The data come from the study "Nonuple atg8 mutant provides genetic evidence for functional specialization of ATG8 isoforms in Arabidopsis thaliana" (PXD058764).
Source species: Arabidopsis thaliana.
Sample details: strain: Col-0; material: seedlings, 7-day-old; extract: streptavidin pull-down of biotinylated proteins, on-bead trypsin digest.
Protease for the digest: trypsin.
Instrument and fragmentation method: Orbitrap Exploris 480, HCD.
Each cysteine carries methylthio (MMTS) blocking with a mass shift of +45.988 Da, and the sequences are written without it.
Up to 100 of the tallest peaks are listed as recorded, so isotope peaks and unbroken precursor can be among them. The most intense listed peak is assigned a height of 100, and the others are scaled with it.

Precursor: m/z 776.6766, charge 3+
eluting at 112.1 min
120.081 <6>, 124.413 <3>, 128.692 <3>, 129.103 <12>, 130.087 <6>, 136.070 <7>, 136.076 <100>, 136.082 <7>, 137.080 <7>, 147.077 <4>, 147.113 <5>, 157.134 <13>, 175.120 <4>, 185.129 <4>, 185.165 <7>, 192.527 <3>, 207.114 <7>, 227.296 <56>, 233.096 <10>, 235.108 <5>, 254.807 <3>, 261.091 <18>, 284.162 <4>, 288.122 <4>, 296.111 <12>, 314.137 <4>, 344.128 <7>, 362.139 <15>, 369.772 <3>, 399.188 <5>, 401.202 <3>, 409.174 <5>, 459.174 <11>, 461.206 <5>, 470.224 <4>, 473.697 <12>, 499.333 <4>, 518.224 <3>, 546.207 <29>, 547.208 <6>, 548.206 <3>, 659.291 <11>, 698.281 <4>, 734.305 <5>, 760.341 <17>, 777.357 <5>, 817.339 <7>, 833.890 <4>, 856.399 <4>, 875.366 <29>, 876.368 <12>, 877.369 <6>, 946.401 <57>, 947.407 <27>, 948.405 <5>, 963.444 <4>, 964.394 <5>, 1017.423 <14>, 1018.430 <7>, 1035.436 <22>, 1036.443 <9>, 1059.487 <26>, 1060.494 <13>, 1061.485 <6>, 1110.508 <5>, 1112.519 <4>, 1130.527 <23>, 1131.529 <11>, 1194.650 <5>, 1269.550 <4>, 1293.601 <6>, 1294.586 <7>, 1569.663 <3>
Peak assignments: 129.103: y1-H2O; 130.087: y1-NH3; 136.076: imm(Y); 137.080: imm(Y) 13C; 147.113: y1; 157.134: int. AI-CO; 185.129: int. AI; 207.114: int. AY-CO; 233.096: a2; 235.108: int. AY; 261.091: b2; 288.122: int. ADT; 296.111: y2; 344.128: b3-H2O; 362.139: b3; 401.202: int. IADT; 459.174: y3; 461.206: b4; 518.224: b5; 546.207: y4; 547.208: y4 13C; 659.291: y5; 734.305: b7; 760.341: y6; 817.339: b8-H2O; 875.366: y7; 876.368: y7 13C; 877.369: y7 13C2; 946.401: y8; 947.407: y8 13C; 948.405: y8 13C2; 964.394: b9; 1017.423: b10-H2O; 1018.430: b10-H2O 13C; 1035.436: b10; 1036.443: b10 13C; 1059.487: y9; 1060.494: y9 13C; 1112.519: y10-H2O; 1130.527: y10; 1131.529: y10 13C; 1293.601: y11
Leading candidate: METVGSETEAYAIADTISYCK
Assignment confidence: 99%
PTMs: only the fixed ones | Precursor mass error: +3.1 ppm | Intensity explained: 75% | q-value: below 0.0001 | Precursor neutral mass: 2327.008 Da